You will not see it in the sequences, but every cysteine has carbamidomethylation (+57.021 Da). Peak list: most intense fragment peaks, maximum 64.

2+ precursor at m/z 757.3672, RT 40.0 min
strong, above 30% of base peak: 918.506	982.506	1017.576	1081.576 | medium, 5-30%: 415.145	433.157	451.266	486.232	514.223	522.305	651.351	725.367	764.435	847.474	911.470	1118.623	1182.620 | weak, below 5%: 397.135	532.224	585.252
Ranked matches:
- SDETVAM(+15.99)IEAYLR - 99%
Modifications: oxidation on M7 | Precursor error: +4.5 ppm | Explained intensity: 98% | Bond coverage: 8 of 12 | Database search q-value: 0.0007 | Neutral mass: 1512.720 Da
Annotated peaks:
b4-H2O+	415.15
b4+	433.16
y3+	451.27
b5-H2O+	514.22
y4+	522.31
b5+	532.22
b6-H2O+	585.25
y5+	651.35
p-CH4SO++	725.37
y6+	764.44
y7-CH4SO+	847.47
y7+	911.47
y8-CH4SO+	918.51
y8+	982.51
y9-CH4SO+	1017.58
y9+	1081.58
y10-CH4SO+	1118.62
y10+	1182.62

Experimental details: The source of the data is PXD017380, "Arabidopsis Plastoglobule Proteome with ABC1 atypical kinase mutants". Organism(s): Arabidopsis thaliana. Sample conditions: strain: Col-0; time: 2.5 weeks growth; medium: soil, 16 hour photoperiod. The enzyme used for digestion was trypsin. Mass spectrometer: Q Exactive.